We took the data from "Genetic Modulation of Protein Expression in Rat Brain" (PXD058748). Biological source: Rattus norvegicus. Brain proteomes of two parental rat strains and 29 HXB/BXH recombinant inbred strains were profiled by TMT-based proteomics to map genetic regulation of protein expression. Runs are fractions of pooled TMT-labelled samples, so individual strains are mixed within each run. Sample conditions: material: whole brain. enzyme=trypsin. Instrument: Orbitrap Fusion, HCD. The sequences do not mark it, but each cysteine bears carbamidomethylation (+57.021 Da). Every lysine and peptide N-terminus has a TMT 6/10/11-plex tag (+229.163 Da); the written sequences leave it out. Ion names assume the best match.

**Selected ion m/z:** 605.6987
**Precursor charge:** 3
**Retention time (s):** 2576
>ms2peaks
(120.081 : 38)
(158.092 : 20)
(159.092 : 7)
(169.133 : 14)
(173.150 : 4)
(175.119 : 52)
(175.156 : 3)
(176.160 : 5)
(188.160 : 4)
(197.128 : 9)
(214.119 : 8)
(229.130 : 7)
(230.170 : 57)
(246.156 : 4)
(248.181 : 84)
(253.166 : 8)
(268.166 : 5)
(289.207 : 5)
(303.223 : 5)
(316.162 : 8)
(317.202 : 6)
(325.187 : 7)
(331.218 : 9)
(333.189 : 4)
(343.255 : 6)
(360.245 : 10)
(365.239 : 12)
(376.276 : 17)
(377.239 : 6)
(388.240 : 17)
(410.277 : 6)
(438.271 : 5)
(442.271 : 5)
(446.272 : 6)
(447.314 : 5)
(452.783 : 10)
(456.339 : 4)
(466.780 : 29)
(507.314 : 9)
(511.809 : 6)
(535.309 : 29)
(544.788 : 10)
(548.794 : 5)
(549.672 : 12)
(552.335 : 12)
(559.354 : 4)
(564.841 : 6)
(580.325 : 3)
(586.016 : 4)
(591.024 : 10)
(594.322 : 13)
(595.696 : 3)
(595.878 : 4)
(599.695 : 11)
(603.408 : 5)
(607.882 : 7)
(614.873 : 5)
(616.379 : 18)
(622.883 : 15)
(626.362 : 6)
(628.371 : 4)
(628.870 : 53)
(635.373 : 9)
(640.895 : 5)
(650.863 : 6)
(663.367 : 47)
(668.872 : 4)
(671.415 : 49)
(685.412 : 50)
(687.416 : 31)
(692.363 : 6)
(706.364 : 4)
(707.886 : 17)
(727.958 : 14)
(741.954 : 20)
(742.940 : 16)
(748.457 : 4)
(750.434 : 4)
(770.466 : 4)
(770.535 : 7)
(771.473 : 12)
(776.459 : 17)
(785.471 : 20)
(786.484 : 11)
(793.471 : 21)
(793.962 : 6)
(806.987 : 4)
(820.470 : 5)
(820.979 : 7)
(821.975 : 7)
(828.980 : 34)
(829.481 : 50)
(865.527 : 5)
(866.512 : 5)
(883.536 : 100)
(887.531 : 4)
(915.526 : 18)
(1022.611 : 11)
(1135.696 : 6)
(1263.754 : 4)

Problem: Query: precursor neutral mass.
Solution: Evaluating 3 × (m/z − 1.00728) gives 1814.074 Da.

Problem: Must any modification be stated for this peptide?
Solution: Nope.

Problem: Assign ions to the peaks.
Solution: 120.081 imm. F, 158.092 y1-NH3, 169.133 internal PV-CO, 175.119 y1, 197.128 internal PV, 229.130 y2-NH3, 230.170 intact tag, 246.156 y2, 268.166 internal PVA, 303.223 a1, 316.162 y3-NH3, 325.187 internal PVAG, 331.218 b1, 333.189 y3, 360.245 a2, 388.240 b2, 438.271 internal PVAGL, 442.271 y9++, 446.272 y4, 466.780 b6++, 507.314 a3, 511.809 y10-NH3++, 535.309 b3, 559.354 y5, 564.841 b8++, 599.695 precursor-H2O+++, 616.379 y6, 628.870 b10++, 635.373 a4, 640.895 y12++, 663.367 b4, 685.412 b11++, 687.416 y7, 741.954 b12++, 742.940 y14++, 785.471 b13++, 786.484 y8, 865.527 y9-H2O, 866.512 y9-NH3, 883.536 y9, 915.526 b6-NH3, 1022.611 y10-NH3, 1135.696 y11-NH3, 1263.754 y12-NH3

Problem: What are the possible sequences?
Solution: TGFQLRPVAGLLSAR, confident, 99%

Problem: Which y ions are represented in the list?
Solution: y1, y2, y3, y4, y5, y6, y7, y8, y9, y12 and y14.

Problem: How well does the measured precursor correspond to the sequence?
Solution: The error is +0.7 ppm relative to the theoretical m/z of 605.6983.

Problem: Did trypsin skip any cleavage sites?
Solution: Missed cleavages: none.